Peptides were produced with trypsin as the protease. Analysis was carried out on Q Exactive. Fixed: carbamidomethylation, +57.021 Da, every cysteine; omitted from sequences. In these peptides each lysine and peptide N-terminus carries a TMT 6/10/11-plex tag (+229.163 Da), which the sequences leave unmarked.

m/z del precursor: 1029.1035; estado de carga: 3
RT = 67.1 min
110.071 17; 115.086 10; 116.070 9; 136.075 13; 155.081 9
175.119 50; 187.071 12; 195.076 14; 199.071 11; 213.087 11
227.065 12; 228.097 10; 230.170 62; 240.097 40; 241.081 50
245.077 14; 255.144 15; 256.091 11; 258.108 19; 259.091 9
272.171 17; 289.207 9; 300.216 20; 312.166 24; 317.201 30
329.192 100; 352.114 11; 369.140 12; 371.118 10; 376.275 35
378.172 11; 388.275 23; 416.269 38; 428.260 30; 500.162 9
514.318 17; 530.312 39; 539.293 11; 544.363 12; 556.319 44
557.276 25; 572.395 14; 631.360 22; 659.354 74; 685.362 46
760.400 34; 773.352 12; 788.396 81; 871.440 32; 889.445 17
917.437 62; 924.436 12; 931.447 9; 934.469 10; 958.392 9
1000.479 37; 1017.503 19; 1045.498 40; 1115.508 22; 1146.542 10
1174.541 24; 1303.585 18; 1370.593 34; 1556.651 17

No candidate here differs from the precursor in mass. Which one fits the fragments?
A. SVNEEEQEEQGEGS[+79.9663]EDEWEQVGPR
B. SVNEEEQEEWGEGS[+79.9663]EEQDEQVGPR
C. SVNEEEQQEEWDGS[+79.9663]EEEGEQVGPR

SVNEEEQEEQGEGS[+79.9663]EDEWEQVGPR, listed as A.

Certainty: confident
Fragment annotation:
y_1: 175.119
y_2: 272.171
y_3: 329.192
y_4: 428.260
y_5: 556.319
y_6: 685.362
y_7: 871.440
y_8: 1000.479
y_9: 1115.508
b_1: 317.201
b_2: 416.269
b_3: 530.312
b_4: 659.354
b_5: 788.396
b_6: 917.437
b_7: 1045.498
b_8: 1174.541
b_9: 1303.585
y_2-NH3: 255.144
y_3-NH3: 312.166
y_5-NH3: 539.293
y_12-H3PO4: 1370.593
y_14-H3PO4: 1556.651
a_1: 289.207
a_2: 388.275
a_4: 631.360
a_5: 760.400
a_6: 889.445
a_7: 1017.503
a_8: 1146.542
int(GP): 155.081
int(GE): 187.071
int(ED-H2O): 227.065
int(EQ-H2O): 240.097
int(EE-H2O): 241.081
int(ED): 245.077
int(EQ): 258.108
int(EE): 259.091
intact tag: 230.170